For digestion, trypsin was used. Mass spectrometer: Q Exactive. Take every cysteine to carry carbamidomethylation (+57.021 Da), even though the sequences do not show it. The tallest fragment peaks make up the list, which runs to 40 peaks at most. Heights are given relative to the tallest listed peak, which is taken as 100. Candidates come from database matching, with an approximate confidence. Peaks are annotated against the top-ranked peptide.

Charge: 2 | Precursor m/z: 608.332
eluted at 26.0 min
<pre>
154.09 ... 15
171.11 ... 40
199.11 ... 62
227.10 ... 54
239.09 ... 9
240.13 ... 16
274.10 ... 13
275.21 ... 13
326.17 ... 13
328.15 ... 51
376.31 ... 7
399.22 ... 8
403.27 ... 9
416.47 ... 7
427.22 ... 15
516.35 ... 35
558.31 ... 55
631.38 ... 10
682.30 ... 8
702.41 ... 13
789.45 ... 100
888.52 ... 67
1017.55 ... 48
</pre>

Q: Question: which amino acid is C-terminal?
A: That is lysine (K).

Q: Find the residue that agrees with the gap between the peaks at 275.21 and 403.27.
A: Measured gap 128.06 versus residue mass 128.06: a match to glutamine (Q).

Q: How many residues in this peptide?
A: A total of 11 residues.

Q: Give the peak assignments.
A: {"a2": 171.11, "b2": 199.11, "PE internal": 227.10, "SAD internal": 274.10, "y2": 275.21, "PEV internal": 326.17, "b3": 328.15, "a4": 399.22, "y3": 403.27, "b4": 427.22, "y4": 516.35, "y5": 631.38, "b7-H2O": 682.30, "y6": 702.41, "y7": 789.45, "y8": 888.52, "y9": 1017.55}

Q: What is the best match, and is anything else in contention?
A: TPEVSADLQKK
Reliability: 0.99
Competing matches: none found

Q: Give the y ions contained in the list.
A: y2, y3, y4, y5, y6, y7, y8 and y9.

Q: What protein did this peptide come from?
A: Lipocalin (LOC106590529, A0A1S3QB59), residues 144 to 154.

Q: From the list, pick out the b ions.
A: b2, b3 and b4.

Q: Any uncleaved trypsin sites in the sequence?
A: Cleavage was missed after K10, for a total of 1.